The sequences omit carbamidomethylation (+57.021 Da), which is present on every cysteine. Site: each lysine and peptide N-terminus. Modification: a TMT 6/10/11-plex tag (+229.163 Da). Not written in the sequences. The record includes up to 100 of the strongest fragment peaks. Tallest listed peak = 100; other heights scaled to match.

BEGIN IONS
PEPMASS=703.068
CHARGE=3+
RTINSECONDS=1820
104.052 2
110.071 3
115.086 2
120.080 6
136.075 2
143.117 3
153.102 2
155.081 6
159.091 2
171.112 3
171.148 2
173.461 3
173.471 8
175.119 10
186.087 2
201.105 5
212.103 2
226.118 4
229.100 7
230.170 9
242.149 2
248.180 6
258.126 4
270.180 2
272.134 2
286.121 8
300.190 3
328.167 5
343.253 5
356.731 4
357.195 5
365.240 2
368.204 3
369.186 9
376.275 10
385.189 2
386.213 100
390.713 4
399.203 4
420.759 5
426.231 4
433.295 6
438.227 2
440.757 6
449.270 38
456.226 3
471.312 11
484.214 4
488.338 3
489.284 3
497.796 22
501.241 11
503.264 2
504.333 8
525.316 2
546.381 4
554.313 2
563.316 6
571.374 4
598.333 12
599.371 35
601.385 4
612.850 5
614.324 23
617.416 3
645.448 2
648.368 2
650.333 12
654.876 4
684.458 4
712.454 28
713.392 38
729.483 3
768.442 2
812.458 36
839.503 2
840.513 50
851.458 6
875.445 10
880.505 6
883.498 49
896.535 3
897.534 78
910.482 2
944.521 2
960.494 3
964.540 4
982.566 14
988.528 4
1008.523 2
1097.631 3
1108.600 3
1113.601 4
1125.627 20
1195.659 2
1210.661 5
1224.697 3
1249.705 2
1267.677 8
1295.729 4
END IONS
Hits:
1. LQQLQGPMVAVVIDPNR (prob. 99%)
PTMs: only the fixed ones
Chemical formula: C90[13C]4H160N25[15N]O26S
Calculated mass: 2106.1822 Da
Bonds covered: 15 of 16
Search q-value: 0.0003
Protein match: COP9 signalosome complex subunit 5 (CTHT_0026970, G0S6V1)
Protein's organism: Chaetomium thermophilum
Explained peaks: 104.052 [imm. M]; 143.117 [internal-VA-CO]; 155.081 [internal-GP]; 171.112 [internal-VA]; 175.119 [y1]; 186.087 [internal-QG]; 201.105 [internal-PM-CO]; 212.103 [internal-PN]; 229.100 [internal-PM]; 230.170 [tag ion]; 242.149 [internal-QL]; 270.180 [internal-VAV]; 272.134 [y2-NH3]; 286.121 [internal-GPM]; 328.167 [internal-PMV]; 343.253 [b1]; 368.204 [y3-H2O]; 369.186 [y3-NH3]; 385.189 [internal-GPMV]; 386.213 [y3]; 399.203 [internal-PMVA]; 471.312 [b2]; 484.214 [y4-NH3]; 501.241 [y4]; 571.374 [a3]; 599.371 [b3]; 614.324 [y5]; 684.458 [a4]; 712.454 [b4]; 713.392 [y6]; 812.458 [y7]; 840.513 [b5]; 880.505 [b6-NH3]; 883.498 [y8]; 897.534 [b6]; 982.566 [y9]; 1097.631 [a8]; 1108.600 [b8-NH3]; 1113.601 [y10]; 1125.627 [b8]; 1210.661 [y11]; 1224.697 [b9]; 1267.677 [y12]; 1295.729 [b10]

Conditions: Sample organism: Thermochaetoides thermophila. The sample: strain: CGMCC 3.17990; material: mycelium; medium: CCM medium; time: 3 days growth; temperature: 30, 50 and 55 °C mixed in one TMT set; fraction: 4. The digestion used trypsin. The fragmentation method was HCD, and the measurements were made on Q Exactive Plus.